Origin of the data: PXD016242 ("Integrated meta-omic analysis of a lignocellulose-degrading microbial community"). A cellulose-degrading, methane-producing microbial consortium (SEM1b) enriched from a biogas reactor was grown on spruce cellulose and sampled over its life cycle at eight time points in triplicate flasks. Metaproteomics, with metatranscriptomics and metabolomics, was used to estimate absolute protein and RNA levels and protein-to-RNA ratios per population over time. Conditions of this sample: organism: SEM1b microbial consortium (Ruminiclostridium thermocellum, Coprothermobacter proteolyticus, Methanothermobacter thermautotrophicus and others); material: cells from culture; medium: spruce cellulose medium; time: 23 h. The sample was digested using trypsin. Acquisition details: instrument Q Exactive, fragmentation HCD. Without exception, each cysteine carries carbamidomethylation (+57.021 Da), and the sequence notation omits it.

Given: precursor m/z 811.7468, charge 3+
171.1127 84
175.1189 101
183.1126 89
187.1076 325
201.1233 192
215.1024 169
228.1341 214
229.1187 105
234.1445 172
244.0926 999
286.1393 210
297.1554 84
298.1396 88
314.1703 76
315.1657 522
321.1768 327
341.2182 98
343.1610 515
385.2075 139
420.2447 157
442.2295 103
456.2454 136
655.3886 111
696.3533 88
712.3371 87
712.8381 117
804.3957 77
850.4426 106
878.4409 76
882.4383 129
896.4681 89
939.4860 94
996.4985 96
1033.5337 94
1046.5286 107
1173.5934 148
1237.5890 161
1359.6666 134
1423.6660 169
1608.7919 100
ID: GADVVDIGVALWGM(+15.99)HSLFEVSSK
Posterior probability: 0.99
Not ruled out: none
Precursor mass error: +5.7 ppm; Matched intensity: 87%; Bond coverage: 13 of 22; Organism: Coprothermobacter proteolyticus; Observed mass: 2432.219 Da; Residues the ladder does not order: G1-D3, D6-I7, G8-V9, A10-L11, G13-M14, S16-L17, F18-E19, S22-K23
Ions assigned:
171.1127 84 internal IG
175.1189 101 ?
183.1126 89 internal SL-H2O
187.1076 325 internal VS
201.1233 192 internal SL
215.1024 169 internal DV
228.1341 214 internal GVA
229.1187 105 internal DI
234.1445 172 y2
244.0926 999 b3
286.1393 210 internal ADV
297.1554 84 ?
298.1396 88 ?
314.1703 76 internal DVV
315.1657 522 a4
321.1768 327 y3
341.2182 98 internal IGVA
343.1610 515 b4
385.2075 139 internal ADVV
420.2447 157 y4
442.2295 103 b5
456.2454 136 ?
655.3886 111 ?
696.3533 88 y6
712.3371 87 y12²⁺
712.8381 117 y12²⁺ iso1
804.3957 77 y14²⁺
850.4426 106 y16-CH4SO²⁺
878.4409 76 ?
882.4383 129 y16²⁺
896.4681 89 y8
939.4860 94 ?
996.4985 96 y18²⁺
1033.5337 94 y9
1046.5286 107 ?
1173.5934 148 y11-CH4SO
1237.5890 161 y11
1359.6666 134 y12-CH4SO
1423.6660 169 y12
1608.7919 100 ?